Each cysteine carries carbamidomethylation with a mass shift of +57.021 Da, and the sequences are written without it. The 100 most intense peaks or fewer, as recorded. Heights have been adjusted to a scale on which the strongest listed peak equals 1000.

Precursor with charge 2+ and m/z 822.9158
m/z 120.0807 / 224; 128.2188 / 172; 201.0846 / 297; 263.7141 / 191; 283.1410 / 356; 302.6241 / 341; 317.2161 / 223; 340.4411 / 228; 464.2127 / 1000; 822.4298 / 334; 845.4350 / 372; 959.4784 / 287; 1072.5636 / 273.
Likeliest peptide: EALQMLNGDNELGIK (confidence 0.90)
Mods: none | Formula: C69H117N19O25S | Calculated monoisotopic mass: 1643.8189 Da | Precursor error: -1.1 ppm | Bond coverage: 5 of 14 | Neutral mass: 1643.817 Da
Assigned peaks: 201.0846 b2, 317.2161 y3, 845.4350 y8, 959.4784 y9, 1072.5636 y10

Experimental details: The sample material stems from Aspergillus brasiliensis CBS 101740. Conditions of this sample: strain: CBS 101740; material: conidia; treatment: untreated control; dose: 0 J/cm2. Cleavage enzyme: trypsin. The measurements were made on Q Exactive HF.